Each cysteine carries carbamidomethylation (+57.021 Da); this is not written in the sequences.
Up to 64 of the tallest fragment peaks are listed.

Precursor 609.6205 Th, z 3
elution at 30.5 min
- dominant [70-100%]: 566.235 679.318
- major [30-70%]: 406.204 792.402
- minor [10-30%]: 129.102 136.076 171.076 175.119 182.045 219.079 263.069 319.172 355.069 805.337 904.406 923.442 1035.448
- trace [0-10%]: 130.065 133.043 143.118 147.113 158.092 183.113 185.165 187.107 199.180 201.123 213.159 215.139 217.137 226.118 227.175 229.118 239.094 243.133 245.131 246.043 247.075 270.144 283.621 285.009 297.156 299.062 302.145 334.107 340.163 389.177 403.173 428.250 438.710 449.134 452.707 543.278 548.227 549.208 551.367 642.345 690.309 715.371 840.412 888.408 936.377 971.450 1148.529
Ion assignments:
- 175.119: y1
- 319.172: y3
- 406.204: y4
- 566.235: y5
- 283.621: y5++
- 679.318: y6
- 340.163: y6++
- 792.402: y7
- 923.442: y8
- 263.069: b2
- 334.107: b3
- 449.134: b4
- 690.309: b6
- 805.337: b7
- 403.173: b7++
- 904.406: b8
- 452.707: b8++
- 1035.448: b9
- 1148.529: b10
- 158.092: y1-NH3
- 302.145: y3-NH3
- 389.177: y4-NH3
- 548.227: y5-H2O
- 549.208: y5-NH3
- 840.412: b8-CH4SO
- 971.450: b9-CH4SO
- 199.180: internal LL-CO
- 201.123: internal ID-CO
- 217.137: internal ML-CO
- 219.079: internal M[Oxidation]A
- 227.175: internal LL
- 229.118: internal ID
- 245.131: internal ML
- 428.250: internal ADKI
- 133.043: immonium C(cam)
Sequence: DM[Oxidation]ADKIDVMLLCSGSR (confident, 99%)
Formula: C73H127N21O27S3; Calculated mass: 1825.8372 Da; Error: +1.3 ppm; Intensity explained: 76%; Bond coverage: 12 of 15; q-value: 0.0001; Neutral mass: 1825.840 Da; Order not fixed by the main ion series: D1-M2, K5-I6, G14-S15

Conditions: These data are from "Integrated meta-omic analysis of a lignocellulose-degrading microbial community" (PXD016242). The sample: organism: SEM1b microbial consortium (Ruminiclostridium thermocellum, Coprothermobacter proteolyticus, Methanothermobacter thermautotrophicus and others); material: cells from culture; medium: spruce cellulose medium; time: 13 h. Proteins were digested with trypsin. Setup: Q Exactive, HCD.